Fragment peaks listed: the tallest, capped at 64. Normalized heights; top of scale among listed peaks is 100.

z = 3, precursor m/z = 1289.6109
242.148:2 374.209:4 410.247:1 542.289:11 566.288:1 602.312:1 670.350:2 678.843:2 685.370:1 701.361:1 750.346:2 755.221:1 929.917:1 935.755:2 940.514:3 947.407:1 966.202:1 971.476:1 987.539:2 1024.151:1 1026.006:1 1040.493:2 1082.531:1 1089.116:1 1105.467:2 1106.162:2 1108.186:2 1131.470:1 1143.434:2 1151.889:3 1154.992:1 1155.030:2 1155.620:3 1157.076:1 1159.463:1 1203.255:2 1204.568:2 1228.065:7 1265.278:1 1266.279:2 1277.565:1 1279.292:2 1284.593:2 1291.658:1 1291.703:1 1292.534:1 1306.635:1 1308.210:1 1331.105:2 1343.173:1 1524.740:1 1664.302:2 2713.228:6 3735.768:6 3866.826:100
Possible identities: {"DKSLSAQC[+57.0215]EHSIGVTEDGYEVFTASPAGLFQPAIQGG": "60%"}
Neutral mass: 3865.811 Da
Annotation:
ion	m/z
y(4)	374.209
y(6)	542.289
b(6)	602.312
y(7)	670.350
y(10)	987.539
y(12)	1155.620
b(23)++	1277.565
precursor	3866.826

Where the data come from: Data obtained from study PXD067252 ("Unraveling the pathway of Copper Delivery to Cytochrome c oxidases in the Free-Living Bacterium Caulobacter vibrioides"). The sample originates from Caulobacter vibrioides NA1000. Experimental condition: strain: NA1000; material: whole cells. Digestion protease: trypsin. The peptides were measured on timsTOF Pro.